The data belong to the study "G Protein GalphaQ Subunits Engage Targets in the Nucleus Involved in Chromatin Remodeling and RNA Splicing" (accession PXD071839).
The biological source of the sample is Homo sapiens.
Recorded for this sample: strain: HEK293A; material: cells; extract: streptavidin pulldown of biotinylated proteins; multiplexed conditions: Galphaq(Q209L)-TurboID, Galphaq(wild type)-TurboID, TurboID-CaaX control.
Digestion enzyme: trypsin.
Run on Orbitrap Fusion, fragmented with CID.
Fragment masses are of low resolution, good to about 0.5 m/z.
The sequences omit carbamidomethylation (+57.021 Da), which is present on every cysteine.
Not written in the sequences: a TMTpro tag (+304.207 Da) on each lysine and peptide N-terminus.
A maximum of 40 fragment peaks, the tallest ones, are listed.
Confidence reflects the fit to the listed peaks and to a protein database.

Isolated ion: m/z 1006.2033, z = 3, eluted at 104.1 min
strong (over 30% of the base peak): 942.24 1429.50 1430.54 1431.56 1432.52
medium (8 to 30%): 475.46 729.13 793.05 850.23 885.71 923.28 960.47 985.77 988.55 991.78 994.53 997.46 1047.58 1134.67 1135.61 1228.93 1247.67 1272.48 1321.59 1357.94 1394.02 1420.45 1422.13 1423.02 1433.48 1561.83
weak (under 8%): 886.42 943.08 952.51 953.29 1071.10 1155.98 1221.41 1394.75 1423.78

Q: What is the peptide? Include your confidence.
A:
- AVTCSSIKENALSSGTLQEEQR 99%

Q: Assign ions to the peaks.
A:
475.46,b2
793.05,b9++
850.23,b10++
885.71,b11++
886.42,y7-NH3
942.24,b12++
960.47,y8
985.77,b13++
988.55,y15-H2O++
997.46,y15++
1047.58,y9
1134.67,y10
1135.61,y10 isotope
1221.41,y19++
1228.93,b18++
1247.67,y11
1321.59,y21++
1357.94,b20++
1422.13,b21++
1561.83,y14

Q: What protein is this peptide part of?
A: A-kinase anchor protein 13 (AKAP13, Q12802), residues 931 to 952.